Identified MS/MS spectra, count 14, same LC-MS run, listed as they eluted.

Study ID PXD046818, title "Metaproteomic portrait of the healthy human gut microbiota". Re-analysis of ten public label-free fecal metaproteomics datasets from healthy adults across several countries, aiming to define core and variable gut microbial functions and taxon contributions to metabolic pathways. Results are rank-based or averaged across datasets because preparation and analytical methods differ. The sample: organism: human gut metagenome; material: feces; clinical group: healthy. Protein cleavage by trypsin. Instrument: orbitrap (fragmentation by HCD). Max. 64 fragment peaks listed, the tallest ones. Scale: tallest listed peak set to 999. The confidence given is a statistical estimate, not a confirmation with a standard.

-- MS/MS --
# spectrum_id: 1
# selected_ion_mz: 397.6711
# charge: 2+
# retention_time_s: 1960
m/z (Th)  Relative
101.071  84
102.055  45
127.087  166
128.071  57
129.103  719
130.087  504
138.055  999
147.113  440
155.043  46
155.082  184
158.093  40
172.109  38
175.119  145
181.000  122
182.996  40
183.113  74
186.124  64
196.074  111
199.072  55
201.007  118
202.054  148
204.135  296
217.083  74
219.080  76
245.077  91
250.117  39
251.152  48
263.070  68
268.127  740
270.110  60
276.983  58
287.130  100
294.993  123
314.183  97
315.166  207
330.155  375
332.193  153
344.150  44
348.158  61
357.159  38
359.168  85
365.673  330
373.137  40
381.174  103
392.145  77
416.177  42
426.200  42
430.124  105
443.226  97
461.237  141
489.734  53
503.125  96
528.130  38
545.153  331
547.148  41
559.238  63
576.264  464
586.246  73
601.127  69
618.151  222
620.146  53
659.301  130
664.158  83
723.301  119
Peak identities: 147.11 = y1, 204.14 = y2, 332.19 = y3, 461.24 = y4, 576.26 = y5, 723.30 = y6, 219.08 = b2, 129.10 = y1-H2O, 130.09 = y1-NH3, 186.12 = y2-H2O, 314.18 = y3-H2O, 315.17 = y3-NH3, 443.23 = y4-H2O, 559.24 = y5-NH3, 659.30 = y6-CH4SO, 155.08 = b2-CH4SO, 270.11 = b3-CH4SO, 365.67 = precursor-CH4SO^2, 373.14 = int. DEQ, 101.07 = imm Q, 102.06 = imm E
Possible sequences:
- AM[Oxidation]DEQGK (confidence 0.99)
Mods: oxidation on M2 | Chemical formula: C30H51N9O14S | Calculated mass: 793.3276 Da | Backbone bonds with an ion: 6 of 6

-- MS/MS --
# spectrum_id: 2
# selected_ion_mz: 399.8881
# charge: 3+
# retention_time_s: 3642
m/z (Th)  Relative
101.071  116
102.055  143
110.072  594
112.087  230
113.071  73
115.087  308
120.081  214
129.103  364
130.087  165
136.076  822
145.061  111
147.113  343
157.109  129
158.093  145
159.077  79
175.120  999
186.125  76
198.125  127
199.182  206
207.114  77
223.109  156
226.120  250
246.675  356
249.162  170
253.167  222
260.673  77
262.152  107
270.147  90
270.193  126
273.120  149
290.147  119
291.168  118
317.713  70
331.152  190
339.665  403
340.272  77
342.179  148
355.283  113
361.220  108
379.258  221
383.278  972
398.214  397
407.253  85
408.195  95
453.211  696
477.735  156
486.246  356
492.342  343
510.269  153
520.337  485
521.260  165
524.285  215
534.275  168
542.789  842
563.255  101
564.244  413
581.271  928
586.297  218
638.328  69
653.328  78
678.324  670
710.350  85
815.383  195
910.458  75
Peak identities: 175.12 = y1, 290.15 = y2, 453.21 = y3, 581.27 = y4, 678.32 = y5, 339.67 = y5^2, 815.38 = y6, 408.20 = y6^2, 486.25 = y7^2, 542.79 = y8^2, 383.28 = b3, 520.34 = b4, 260.67 = b4^2, 157.11 = y1-H2O, 158.09 = y1-NH3, 273.12 = y2-NH3, 563.26 = y4-H2O, 564.24 = y4-NH3, 331.15 = y5-NH3^2, 477.74 = y7-NH3^2, 534.28 = y8-NH3^2, 199.18 = a2, 355.28 = a3, 492.34 = a4, 198.13 = int. PQ-CO, 226.12 = int. PQ, 270.19 = int. IR, 407.25 = int. IRH, 101.07 = imm Q, 110.07 = imm H, 112.09 = imm R-NH3, 136.08 = imm Y
Possible sequences:
- IIRHPQYDR (confidence 0.99)
Mods: none | Chemical formula: C53H84N18O14 | Calculated mass: 1196.6414 Da | Backbone bonds with an ion: 8 of 8
Apparently also in the isolation window: SGEYVSR [z=2] - 145.06 = b2, 262.15 = y2, 361.22 = y3, 524.29 = y4, 653.33 = y5, 710.35 = y6

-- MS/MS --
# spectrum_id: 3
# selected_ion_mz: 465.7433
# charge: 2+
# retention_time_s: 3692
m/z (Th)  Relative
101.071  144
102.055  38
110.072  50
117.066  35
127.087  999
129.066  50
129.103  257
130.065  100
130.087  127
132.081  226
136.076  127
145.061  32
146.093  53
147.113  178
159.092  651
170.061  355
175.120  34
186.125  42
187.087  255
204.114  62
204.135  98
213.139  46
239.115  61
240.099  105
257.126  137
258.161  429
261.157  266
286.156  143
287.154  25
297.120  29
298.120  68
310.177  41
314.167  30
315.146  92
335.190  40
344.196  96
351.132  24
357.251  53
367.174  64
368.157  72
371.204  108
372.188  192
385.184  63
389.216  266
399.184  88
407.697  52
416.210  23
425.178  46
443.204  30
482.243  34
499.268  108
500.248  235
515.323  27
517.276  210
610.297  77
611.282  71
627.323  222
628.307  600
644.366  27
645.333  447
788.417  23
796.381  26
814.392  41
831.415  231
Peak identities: 147.11 = y1, 204.14 = y2, 261.16 = y3, 389.22 = y4, 517.28 = y5, 645.33 = y6, 831.42 = y7, 416.21 = y7^2, 286.16 = b2, 129.10 = y1-H2O, 130.09 = y1-NH3, 186.13 = y2-H2O, 371.20 = y4-H2O, 372.19 = y4-NH3, 500.25 = y5-NH3, 628.31 = y6-NH3, 814.39 = y7-NH3, 407.70 = y7-NH3^2, 258.16 = a2, 257.13 = int. QQ, 315.15 = int. WQ, 385.18 = int. QQQ, 443.20 = int. WQQ, 101.07 = imm Q, 159.09 = imm W
Possible sequences:
- VWQQQGGK (confidence 0.99)
Mods: none | Chemical formula: C41H63N13O12 | Calculated mass: 929.4719 Da | Backbone bonds with an ion: 7 of 7

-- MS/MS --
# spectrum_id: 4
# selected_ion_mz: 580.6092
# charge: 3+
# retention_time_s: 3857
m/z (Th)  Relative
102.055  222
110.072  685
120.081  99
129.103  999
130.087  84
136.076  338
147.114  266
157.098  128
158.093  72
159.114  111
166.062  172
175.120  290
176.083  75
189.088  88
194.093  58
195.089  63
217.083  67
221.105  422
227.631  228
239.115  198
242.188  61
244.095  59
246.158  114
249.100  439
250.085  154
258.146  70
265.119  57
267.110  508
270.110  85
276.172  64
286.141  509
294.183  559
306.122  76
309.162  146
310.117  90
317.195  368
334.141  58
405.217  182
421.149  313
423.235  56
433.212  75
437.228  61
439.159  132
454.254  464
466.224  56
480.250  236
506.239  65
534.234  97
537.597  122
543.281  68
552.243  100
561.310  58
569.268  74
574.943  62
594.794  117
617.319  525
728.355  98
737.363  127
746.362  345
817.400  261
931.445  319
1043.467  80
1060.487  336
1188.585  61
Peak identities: 175.12 = y1, 246.16 = y2, 317.20 = y3, 454.25 = y4, 227.63 = y4^2, 617.32 = y5, 309.16 = y5^2, 746.36 = y6, 817.40 = y7, 931.45 = y8, 466.22 = y8^2, 1060.49 = y9, 1188.59 = y10, 594.79 = y10^2, 737.36 = y13^2, 537.60 = y14^3, 267.11 = b2, 439.16 = b4, 552.24 = b5, 158.09 = y1-NH3, 437.23 = y4-NH3, 728.36 = y6-H2O, 1043.47 = y9-NH3, 249.10 = b2-H2O, 306.12 = b3-H2O, 421.15 = b4-H2O, 534.23 = b5-H2O, 102.06 = a1, 239.12 = a2, 195.09 = int. HG, 242.19 = int. LK, 244.10 = int. EN, 258.15 = int. KE, 286.14 = int. GDL, 310.12 = int. HGD, 110.07 = imm H, 136.08 = imm Y
Possible sequences:
- EHGDLKENAEYHAAR (confidence 0.99)
Mods: none | Chemical formula: C73H110N24O26 | Calculated mass: 1738.8023 Da | Backbone bonds with an ion: 13 of 14

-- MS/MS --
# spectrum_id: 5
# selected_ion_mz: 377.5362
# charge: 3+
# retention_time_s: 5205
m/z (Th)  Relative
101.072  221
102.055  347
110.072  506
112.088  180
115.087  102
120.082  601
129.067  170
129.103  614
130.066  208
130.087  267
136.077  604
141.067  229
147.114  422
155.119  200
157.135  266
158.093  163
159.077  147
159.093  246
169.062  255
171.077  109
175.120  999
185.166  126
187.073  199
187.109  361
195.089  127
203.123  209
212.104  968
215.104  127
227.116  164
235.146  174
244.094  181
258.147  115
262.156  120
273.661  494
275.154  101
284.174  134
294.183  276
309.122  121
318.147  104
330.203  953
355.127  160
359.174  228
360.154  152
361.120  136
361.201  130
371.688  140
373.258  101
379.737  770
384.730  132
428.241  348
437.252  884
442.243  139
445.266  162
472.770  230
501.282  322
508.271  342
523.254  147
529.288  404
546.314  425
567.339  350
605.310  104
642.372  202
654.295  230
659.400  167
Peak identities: 175.12 = y1, 445.27 = y4, 546.31 = y5, 273.66 = y5^2, 659.40 = y6, 330.20 = y6^2, 379.74 = y7^2, 437.25 = y8^2, 472.77 = y9^2, 501.28 = y10^2, 187.07 = b2, 158.09 = y1-NH3, 428.24 = y4-NH3, 529.29 = y5-NH3, 642.37 = y6-NH3, 169.06 = b2-H2O, 355.13 = b4-H2O, 102.06 = a1, 159.08 = a2, 101.07 = int. GA-CO, 129.07 = int. GA, 187.11 = int. DV-CO, 215.10 = int. DV, 244.09 = int. GAD, 112.09 = imm R-NH3
Possible sequences:
- EGADVLTGGRR (confidence 0.99)
Mods: none | Chemical formula: C45H79N17O17 | Calculated mass: 1129.5840 Da | Backbone bonds with an ion: 8 of 10

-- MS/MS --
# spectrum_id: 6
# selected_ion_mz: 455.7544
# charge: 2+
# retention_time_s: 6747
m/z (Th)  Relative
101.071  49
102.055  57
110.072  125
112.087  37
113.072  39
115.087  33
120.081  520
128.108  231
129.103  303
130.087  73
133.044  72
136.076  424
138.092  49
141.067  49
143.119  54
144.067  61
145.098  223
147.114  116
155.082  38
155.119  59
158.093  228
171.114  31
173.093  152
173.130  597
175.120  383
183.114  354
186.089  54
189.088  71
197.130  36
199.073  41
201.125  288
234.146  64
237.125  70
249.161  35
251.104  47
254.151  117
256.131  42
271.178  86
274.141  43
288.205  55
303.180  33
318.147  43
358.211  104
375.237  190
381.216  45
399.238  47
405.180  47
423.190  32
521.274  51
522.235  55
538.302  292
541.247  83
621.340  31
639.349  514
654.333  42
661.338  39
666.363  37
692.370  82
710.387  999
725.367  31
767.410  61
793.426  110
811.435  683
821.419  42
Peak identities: 175.12 = y1, 288.21 = y2, 375.24 = y3, 538.30 = y4, 639.35 = y5, 710.39 = y6, 811.44 = y7, 201.13 = b2, 158.09 = y1-NH3, 271.18 = y2-NH3, 358.21 = y3-NH3, 521.27 = y4-NH3, 621.34 = y5-H2O, 692.37 = y6-H2O, 793.43 = y7-H2O, 183.11 = b2-H2O, 254.15 = b3-H2O, 173.13 = a2, 145.10 = int. TA-CO, 155.08 = int. TA-H2O, 173.09 = int. TA, 251.10 = int. YS, 256.13 = int. TAT-H2O, 274.14 = int. TAT, 423.19 = int. ATYS, 112.09 = imm R-NH3, 136.08 = imm Y
Possible sequences:
- VTATYSLR (confidence 0.99)
Mods: none | Chemical formula: C40H67N11O13 | Calculated mass: 909.4920 Da | Backbone bonds with an ion: 7 of 7

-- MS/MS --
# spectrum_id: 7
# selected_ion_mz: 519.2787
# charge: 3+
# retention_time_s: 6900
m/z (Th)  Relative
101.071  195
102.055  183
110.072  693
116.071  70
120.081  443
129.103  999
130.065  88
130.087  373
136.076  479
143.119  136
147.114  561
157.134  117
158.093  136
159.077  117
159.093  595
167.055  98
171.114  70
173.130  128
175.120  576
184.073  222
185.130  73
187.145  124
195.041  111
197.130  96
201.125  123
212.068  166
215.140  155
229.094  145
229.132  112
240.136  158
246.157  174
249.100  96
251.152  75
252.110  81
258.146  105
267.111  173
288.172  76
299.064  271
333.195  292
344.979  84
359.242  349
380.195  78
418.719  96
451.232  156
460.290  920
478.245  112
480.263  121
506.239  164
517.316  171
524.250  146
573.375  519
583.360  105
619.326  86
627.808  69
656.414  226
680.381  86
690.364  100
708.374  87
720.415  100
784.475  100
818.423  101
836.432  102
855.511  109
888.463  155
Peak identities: 175.12 = y1, 246.16 = y2, 359.24 = y3, 460.29 = y4, 573.38 = y5, 720.42 = y6, 258.15 = b2, 524.25 = b4, 708.37 = b6, 836.43 = b7, 418.72 = b7^2, 158.09 = y1-NH3, 229.13 = y2-NH3, 656.41 = y6-CH4SO, 784.48 = y7-CH4SO, 855.51 = y8-CH4SO, 240.14 = b2-H2O, 506.24 = b4-H2O, 619.33 = b5-H2O, 690.36 = b6-H2O, 818.42 = b7-H2O, 102.06 = a1, 680.38 = a6, 380.20 = int. EHL, 451.23 = int. EHLA, 101.07 = imm Q, 110.07 = imm H
Possible sequences:
- EKEHLAQM[Oxidation]LTIAR (confidence 0.99)
Mods: oxidation on M8 | Chemical formula: C66H114N20O21S | Calculated mass: 1554.8188 Da | Backbone bonds with an ion: 9 of 12

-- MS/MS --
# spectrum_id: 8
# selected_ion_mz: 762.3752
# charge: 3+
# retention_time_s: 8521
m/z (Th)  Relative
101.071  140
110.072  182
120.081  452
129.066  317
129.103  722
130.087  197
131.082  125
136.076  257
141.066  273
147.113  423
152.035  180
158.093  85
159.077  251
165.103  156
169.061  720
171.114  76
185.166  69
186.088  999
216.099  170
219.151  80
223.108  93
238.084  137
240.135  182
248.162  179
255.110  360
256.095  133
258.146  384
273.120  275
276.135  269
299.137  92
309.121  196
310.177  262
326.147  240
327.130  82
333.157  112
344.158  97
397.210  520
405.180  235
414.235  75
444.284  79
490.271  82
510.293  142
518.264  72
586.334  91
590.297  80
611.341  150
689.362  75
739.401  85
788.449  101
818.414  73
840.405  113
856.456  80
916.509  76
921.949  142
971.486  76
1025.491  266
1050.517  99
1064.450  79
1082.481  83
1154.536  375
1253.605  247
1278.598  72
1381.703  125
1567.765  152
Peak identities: 147.11 = y1, 310.18 = y2, 397.21 = y3, 510.29 = y4, 611.34 = y5, 739.40 = y6, 1025.49 = y9, 1154.54 = y10, 1253.61 = y11, 1381.70 = y12, 1567.77 = y14, 921.95 = y16^2, 971.49 = y17^2, 1050.52 = y19^2, 186.09 = b2, 273.12 = b3, 344.16 = b4, 590.30 = b6, 129.10 = y1-H2O, 130.09 = y1-NH3, 169.06 = b2-NH3, 255.11 = b3-H2O, 256.10 = b3-NH3, 326.15 = b4-H2O, 327.13 = b4-NH3, 158.09 = a2, 131.08 = int. SA-CO, 141.07 = int. SA-H2O, 159.08 = int. SA, 171.11 = int. AV, 216.10 = int. QS, 240.14 = int. EK-H2O, 258.15 = int. EK, 276.14 = int. FQ, 333.16 = int. FQG, 414.24 = int. GEKV, 101.07 = imm Q, 120.08 = imm F, 136.08 = imm Y
Possible sequences:
- GQSAVFQGEKVEGNDQTISYK (confidence 0.99)
Mods: none | Chemical formula: C98H153N27O36 | Calculated mass: 2284.0972 Da | Backbone bonds with an ion: 16 of 20

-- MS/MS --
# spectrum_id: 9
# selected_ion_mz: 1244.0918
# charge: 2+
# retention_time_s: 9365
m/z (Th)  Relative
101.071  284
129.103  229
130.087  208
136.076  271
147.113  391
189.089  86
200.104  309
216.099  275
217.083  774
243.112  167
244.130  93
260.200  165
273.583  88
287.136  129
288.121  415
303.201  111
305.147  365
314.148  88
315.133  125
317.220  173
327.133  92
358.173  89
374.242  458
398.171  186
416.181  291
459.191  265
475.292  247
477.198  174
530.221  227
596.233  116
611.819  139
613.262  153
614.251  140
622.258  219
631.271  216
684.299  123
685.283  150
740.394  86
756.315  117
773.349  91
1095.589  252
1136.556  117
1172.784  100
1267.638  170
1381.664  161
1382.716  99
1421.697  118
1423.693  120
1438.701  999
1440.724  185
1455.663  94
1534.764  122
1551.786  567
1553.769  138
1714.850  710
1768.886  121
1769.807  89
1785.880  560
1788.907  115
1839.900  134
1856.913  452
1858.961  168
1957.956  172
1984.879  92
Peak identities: 147.11 = y1, 260.20 = y2, 317.22 = y3, 374.24 = y4, 475.29 = y5, 1095.59 = y10, 1267.64 = y12, 1381.66 = y13, 1438.70 = y14, 1551.79 = y15, 1714.85 = y16, 1785.88 = y17, 1856.91 = y18, 1957.96 = y19, 217.08 = b2, 288.12 = b3, 416.18 = b4, 530.22 = b5, 631.27 = b6, 773.35 = b8, 129.10 = y1-H2O, 130.09 = y1-NH3, 1534.76 = y15-NH3, 1839.90 = y18-NH3, 398.17 = b4-H2O, 613.26 = b6-H2O, 614.25 = b6-NH3, 684.30 = b7-H2O, 685.28 = b7-NH3, 756.32 = b8-NH3, 189.09 = a2, 200.10 = int. AQ, 216.10 = int. NT, 243.11 = int. QN, 244.13 = int. TAA, 287.14 = int. NTA, 314.15 = int. AQN, 315.13 = int. DAQ, 358.17 = int. NTAA, 101.07 = imm Q, 136.08 = imm Y
Possible sequences:
- TDAQNTAAYIGNGDRAETYTGGLK (confidence 0.99)
Mods: none | Chemical formula: C104H163N31O40 | Calculated mass: 2486.1674 Da | Backbone bonds with an ion: 17 of 23

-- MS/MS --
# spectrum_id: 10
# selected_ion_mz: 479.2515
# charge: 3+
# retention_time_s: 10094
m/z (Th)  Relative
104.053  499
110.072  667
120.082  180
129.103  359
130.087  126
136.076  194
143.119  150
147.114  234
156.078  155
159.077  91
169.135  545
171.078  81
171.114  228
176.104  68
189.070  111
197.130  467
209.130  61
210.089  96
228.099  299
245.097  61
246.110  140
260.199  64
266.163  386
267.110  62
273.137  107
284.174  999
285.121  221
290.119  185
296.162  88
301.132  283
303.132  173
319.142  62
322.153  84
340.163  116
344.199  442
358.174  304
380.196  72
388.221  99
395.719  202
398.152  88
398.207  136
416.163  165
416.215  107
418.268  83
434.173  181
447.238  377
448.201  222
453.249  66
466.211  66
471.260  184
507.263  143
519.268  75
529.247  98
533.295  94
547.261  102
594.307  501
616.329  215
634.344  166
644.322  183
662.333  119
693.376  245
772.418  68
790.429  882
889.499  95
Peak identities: 147.11 = y1, 284.17 = y2, 447.24 = y3, 594.31 = y4, 693.38 = y5, 790.43 = y6, 395.72 = y6^2, 889.50 = y7, 171.11 = b2, 416.22 = b5, 547.26 = b6, 129.10 = y1-H2O, 130.09 = y1-NH3, 266.16 = y2-H2O, 398.21 = b5-H2O, 529.25 = b6-H2O, 143.12 = a2, 388.22 = a5, 159.08 = int. TG, 169.14 = int. VP-CO, 189.07 = int. GM, 197.13 = int. VP, 228.10 = int. GST-H2O, 246.11 = int. GST, 273.14 = int. YH-CO, 290.12 = int. TGM, 301.13 = int. YH, 303.13 = int. GSTG, 344.20 = int. PVF, 448.20 = int. FYH, 507.26 = int. PVFY, 644.32 = int. PVFYH, 104.05 = imm M, 110.07 = imm H, 120.08 = imm F, 136.08 = imm Y
Possible sequences:
- IGSTGMVPVFYHK (confidence 0.99)
Mods: none | Chemical formula: C67H102N16O17S | Calculated mass: 1434.7330 Da | Backbone bonds with an ion: 9 of 12

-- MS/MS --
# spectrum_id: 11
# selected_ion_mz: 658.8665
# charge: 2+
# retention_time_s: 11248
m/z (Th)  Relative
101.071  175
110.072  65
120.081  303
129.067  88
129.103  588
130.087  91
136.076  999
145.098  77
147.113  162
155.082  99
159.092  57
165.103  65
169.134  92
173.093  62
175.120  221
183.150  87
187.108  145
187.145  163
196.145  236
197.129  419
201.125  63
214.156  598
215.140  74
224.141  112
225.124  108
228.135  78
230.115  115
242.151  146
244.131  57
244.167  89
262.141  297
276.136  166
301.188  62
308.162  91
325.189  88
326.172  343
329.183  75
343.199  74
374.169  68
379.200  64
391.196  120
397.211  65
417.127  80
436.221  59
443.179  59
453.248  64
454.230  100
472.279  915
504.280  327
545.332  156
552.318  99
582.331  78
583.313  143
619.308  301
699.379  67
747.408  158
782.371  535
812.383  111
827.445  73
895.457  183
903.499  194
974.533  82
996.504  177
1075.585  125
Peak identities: 147.11 = y1, 262.14 = y2, 472.28 = y4, 747.41 = y6, 903.50 = y8, 974.53 = y9, 1075.59 = y10, 242.15 = b2, 343.20 = b3, 129.10 = y1-H2O, 130.09 = y1-NH3, 244.13 = y2-H2O, 582.33 = y5-H2O, 583.31 = y5-NH3, 224.14 = b2-H2O, 225.12 = b2-NH3, 325.19 = b3-H2O, 326.17 = b3-NH3, 397.21 = b4-NH3, 453.25 = b5-H2O, 454.23 = b5-NH3, 552.32 = b6-H2O, 699.38 = b7-H2O, 827.45 = b8-H2O, 101.07 = a1, 214.16 = a2, 129.07 = int. AG, 145.10 = int. TA-CO, 155.08 = int. TA-H2O, 173.09 = int. TA, 187.15 = int. LT-CO, 197.13 = int. LT-H2O, 215.14 = int. LT, 228.14 = int. AGV, 230.12 = int. TAG, 276.14 = int. FQ, 329.18 = int. TAGV, 120.08 = imm F
Possible sequences:
- QLTAGVFQPLDK (confidence 0.99)
Mods: none | Chemical formula: C60H97N15O18 | Calculated mass: 1315.7136 Da | Backbone bonds with an ion: 7 of 11
Apparently also in the isolation window: LKDGEDPGYTLYDLSER [z=3] - 175.12 = y1, 391.20 = y3, 504.28 = y4, 619.31 = y5, 782.37 = y6, 812.38 = b8, 895.46 = y7, 996.50 = y8

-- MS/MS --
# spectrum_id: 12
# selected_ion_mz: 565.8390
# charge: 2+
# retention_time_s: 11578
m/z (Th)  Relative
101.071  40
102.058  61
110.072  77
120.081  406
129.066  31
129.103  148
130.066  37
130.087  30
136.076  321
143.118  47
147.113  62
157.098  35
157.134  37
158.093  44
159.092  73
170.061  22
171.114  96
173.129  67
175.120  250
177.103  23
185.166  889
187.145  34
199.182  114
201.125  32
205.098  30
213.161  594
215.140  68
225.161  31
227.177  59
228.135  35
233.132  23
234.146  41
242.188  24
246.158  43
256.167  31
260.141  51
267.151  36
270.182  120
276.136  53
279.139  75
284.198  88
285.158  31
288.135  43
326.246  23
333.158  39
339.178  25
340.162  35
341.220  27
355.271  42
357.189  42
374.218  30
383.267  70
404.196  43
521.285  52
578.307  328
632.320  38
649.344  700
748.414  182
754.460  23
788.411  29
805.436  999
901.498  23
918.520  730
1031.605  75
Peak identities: 175.12 = y1, 246.16 = y2, 374.22 = y3, 521.29 = y4, 578.31 = y5, 649.34 = y6, 748.41 = y7, 805.44 = y8, 918.52 = y9, 1031.61 = y10, 213.16 = b2, 326.25 = b3, 383.27 = b4, 158.09 = y1-NH3, 357.19 = y3-NH3, 632.32 = y6-NH3, 788.41 = y8-NH3, 901.50 = y9-NH3, 185.17 = a2, 355.27 = a4, 129.07 = int. AG, 129.10 = int. GV-CO, 143.12 = int. LG-CO, 157.10 = int. GV, 171.11 = int. LG, 177.10 = int. GF-CO, 199.18 = int. LL-CO, 205.10 = int. GF, 227.18 = int. LL, 228.14 = int. GVA, 270.18 = int. LGV, 276.14 = int. FQ, 284.20 = int. LLG, 285.16 = int. GVAG, 333.16 = int. GFQ, 341.22 = int. LGVA, 404.20 = int. AGFQ, 101.07 = imm Q, 120.08 = imm F
Possible sequences:
- VLLGVAGFQAR (confidence 0.99)
Mods: none | Chemical formula: C52H87N15O13 | Calculated mass: 1129.6608 Da | Backbone bonds with an ion: 10 of 10

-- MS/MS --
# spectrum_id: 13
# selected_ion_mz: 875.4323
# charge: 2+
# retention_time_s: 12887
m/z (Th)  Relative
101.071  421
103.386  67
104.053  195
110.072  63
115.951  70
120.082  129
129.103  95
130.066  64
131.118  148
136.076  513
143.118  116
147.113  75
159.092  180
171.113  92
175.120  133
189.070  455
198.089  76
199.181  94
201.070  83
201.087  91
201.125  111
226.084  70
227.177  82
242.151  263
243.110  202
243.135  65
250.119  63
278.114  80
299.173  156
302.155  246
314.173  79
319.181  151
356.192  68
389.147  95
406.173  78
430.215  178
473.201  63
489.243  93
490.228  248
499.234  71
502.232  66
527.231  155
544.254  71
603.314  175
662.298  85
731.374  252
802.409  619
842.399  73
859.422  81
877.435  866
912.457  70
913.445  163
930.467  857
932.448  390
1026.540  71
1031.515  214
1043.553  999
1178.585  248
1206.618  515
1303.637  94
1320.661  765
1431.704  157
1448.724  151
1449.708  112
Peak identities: 490.23 = y4, 603.31 = y5, 731.37 = y6, 802.41 = y7, 930.47 = y8, 1043.55 = y9, 1206.62 = y10, 1320.66 = y11, 1448.72 = y12, 189.07 = b2, 302.16 = b3, 430.22 = b4, 544.25 = b5, 473.20 = y4-NH3, 912.46 = y8-H2O, 913.45 = y8-NH3, 1303.64 = y11-NH3, 1431.70 = y12-NH3, 527.23 = b5-NH3, 143.12 = int. GL-CO, 171.11 = int. GL, 242.15 = int. LQ, 243.11 = int. QN, 250.12 = int. NY-CO, 278.11 = int. NY, 299.17 = int. GLQ, 356.19 = int. LQN, 406.17 = int. QNY, 101.07 = imm Q, 104.05 = imm M, 136.08 = imm Y
Possible sequences:
- MGLQNYLQAQIREEG (confidence 0.99)
Mods: none | Chemical formula: C74H120N22O25S | Calculated mass: 1748.8516 Da | Backbone bonds with an ion: 10 of 14

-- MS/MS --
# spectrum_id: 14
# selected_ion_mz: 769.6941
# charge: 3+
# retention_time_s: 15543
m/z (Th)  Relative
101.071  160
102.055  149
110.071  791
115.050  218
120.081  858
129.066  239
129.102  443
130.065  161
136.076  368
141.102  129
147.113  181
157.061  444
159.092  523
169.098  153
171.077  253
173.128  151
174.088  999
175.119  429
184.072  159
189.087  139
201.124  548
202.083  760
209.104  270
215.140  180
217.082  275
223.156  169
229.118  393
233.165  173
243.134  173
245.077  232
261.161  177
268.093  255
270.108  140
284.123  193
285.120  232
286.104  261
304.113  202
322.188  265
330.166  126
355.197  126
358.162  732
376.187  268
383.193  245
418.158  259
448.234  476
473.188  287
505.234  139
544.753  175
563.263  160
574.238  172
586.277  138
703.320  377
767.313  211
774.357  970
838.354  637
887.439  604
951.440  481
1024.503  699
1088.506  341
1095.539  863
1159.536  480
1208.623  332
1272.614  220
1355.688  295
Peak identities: 175.12 = y1, 448.23 = y4, 563.26 = y5, 767.31 = y7, 838.35 = y8, 951.44 = y9, 1088.51 = y10, 544.75 = y10^2, 1159.54 = y11, 1272.61 = y12, 202.08 = b2, 418.16 = b4, 703.32 = y7-CH4SO, 774.36 = y8-CH4SO, 887.44 = y9-CH4SO, 1024.50 = y10-CH4SO, 1095.54 = y11-CH4SO, 1208.62 = y12-CH4SO, 1355.69 = y13-CH4SO, 184.07 = b2-H2O, 285.12 = b3-H2O, 286.10 = b3-NH3, 174.09 = a2, 304.11 = int. STD, 322.19 = int. IAH, 330.17 = int. TDL, 358.16 = int. DLE, 376.19 = int. DIF, 473.19 = int. DLED, 505.23 = int. EDIF, 102.06 = imm E, 110.07 = imm H, 120.08 = imm F
Possible sequences:
- NSTDLEDIFIAHIAGM[Oxidation]DAMAR (confidence 0.99)
Mods: oxidation on M16 | Chemical formula: C97H155N27O34S2 | Calculated mass: 2306.0671 Da | Backbone bonds with an ion: 11 of 20